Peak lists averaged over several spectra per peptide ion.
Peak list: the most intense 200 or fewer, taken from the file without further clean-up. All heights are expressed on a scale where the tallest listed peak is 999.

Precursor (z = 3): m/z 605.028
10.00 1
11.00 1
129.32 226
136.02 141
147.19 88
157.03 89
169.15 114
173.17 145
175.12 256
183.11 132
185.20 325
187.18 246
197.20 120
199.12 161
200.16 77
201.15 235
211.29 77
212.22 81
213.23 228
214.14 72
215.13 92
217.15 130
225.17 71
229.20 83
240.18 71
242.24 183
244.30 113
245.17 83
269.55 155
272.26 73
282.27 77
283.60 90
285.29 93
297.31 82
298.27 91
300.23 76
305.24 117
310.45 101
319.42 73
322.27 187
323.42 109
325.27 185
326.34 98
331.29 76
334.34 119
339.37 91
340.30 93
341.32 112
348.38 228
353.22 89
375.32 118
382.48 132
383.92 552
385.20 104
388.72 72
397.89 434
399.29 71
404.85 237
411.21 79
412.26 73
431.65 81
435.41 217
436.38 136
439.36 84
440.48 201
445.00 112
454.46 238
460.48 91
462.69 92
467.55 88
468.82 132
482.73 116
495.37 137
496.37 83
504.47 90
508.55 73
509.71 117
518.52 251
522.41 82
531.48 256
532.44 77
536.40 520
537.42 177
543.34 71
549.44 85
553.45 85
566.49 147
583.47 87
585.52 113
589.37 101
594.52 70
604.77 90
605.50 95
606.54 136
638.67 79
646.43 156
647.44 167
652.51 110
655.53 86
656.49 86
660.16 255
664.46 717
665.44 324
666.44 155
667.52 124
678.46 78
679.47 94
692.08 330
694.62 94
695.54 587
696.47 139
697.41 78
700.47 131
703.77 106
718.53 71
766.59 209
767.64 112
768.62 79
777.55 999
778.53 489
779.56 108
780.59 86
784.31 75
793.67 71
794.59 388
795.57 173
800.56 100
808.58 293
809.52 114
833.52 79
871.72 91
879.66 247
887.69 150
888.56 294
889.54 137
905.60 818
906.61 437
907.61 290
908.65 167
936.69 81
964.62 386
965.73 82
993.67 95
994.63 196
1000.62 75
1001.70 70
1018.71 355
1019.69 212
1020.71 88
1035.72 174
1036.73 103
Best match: RKPLAEVLQ[+0.9840]LQTIFR
Confidence in the match: medium, 65%
Next best: RKPLAEVLQLQ[+0.9840]TIFR (very low, 35%)
Same sequence; the site is what is uncertain.
Fragment assignments for the first candidate: 175.12 y1, 322.27 y2, 435.41 y3, 536.40 y4, 664.46 y5, 777.55 y6, 660.16 y11++, 285.29 b2, 495.37 b4, 566.49 b5, 695.54 b6, 794.59 b7, 397.89 b7++, 305.24 y2-NH3, 646.43 y5-H2O, 647.44 y5-NH3, 549.44 b5-NH3, 678.46 b6-NH3, 1018.71 b9-H2O, 537.42 y4 13C, 665.44 y5 13C, 696.47 b6 13C, 778.53 y6 13C, 795.57 b7 13C

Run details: Material from Zea mays was analysed. Fragmentation method: HCD. MS2 resolution: low (0.5 m/z tolerance).